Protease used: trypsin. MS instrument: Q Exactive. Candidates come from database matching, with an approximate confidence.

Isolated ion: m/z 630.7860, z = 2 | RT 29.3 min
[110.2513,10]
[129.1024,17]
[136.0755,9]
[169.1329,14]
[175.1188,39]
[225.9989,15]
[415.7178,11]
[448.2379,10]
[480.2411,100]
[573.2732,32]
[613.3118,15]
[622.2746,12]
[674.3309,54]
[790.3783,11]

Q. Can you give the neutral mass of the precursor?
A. Multiplying (m/z − 1.00728) by 2 gives a neutral mass of 1259.557 Da.

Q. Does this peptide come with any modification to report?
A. Yes. To be listed: carbamidomethylation on C9.

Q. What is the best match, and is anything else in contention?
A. DADERPELC[Carbamidomethyl]R [very strong]

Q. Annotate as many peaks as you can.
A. 175.12 (y1); 415.72 (y6++); 448.24 (y3); 480.24 (y7++); 573.27 (y9++); 622.27 (prec-NH3++); 674.33 (y5)

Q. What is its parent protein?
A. Uncharacterized protein (LOC101253501, A0A3Q7H255), residues 454 to 463 (shared; other genes: 1).

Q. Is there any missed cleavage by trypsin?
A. Missed sites: 0.